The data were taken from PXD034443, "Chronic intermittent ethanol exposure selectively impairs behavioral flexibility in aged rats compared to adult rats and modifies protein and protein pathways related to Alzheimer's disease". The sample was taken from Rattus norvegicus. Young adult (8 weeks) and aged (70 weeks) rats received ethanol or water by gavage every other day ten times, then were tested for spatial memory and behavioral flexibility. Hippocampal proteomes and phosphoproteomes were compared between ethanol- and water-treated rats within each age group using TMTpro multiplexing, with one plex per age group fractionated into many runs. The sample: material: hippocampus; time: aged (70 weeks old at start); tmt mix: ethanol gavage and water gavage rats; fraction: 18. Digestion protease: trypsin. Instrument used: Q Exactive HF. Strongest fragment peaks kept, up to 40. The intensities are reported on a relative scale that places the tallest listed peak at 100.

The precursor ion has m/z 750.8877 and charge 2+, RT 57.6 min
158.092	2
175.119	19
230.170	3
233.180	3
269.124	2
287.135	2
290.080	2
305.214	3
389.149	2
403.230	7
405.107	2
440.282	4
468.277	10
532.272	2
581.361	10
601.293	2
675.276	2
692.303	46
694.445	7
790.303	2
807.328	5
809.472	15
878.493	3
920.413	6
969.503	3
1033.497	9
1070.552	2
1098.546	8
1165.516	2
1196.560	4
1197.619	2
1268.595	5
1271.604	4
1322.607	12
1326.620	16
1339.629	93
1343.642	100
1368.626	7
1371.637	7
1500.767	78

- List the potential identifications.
  (tmtpro)-YLIDC(cam)EVER
P(correct): 99%

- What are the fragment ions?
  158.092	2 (y1-NH3)
175.119	19 (y1)
230.170	3 (unknown)
233.180	3 (unknown)
269.124	2 (unknown)
287.135	2 (y2-NH3)
290.080	2 (unknown)
305.214	3 (tag ion)
389.149	2 (internal-IDC(cam))
403.230	7 (y3)
405.107	2 (internal-DC(cam)E)
440.282	4 (a1)
468.277	10 (b1)
532.272	2 (y4)
581.361	10 (b2)
601.293	2 (unknown)
675.276	2 (y5-NH3)
692.303	46 (y5)
694.445	7 (b3)
790.303	2 (y6-NH3)
807.328	5 (y6)
809.472	15 (b4)
878.493	3 (unknown)
920.413	6 (y7)
969.503	3 (b5)
1033.497	9 (y8)
1070.552	2 (a6)
1098.546	8 (b6)
1165.516	2 (unknown)
1196.560	4 (unknown)
1197.619	2 (b7)
1268.595	5 (unknown)
1271.604	4 (unknown)
1322.607	12 (unknown)
1326.620	16 (unknown)
1339.629	93 (unknown)
1343.642	100 (unknown)
1368.626	7 (unknown)
1371.637	7 (unknown)
1500.767	78 (precursor)

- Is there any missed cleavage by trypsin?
  There are none.

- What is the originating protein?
  Glutamate receptor 3 (Gria3, P19492), residues 211 to 219.

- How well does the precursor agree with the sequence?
  The calculated m/z is 750.8880, so the error is -0.4 ppm.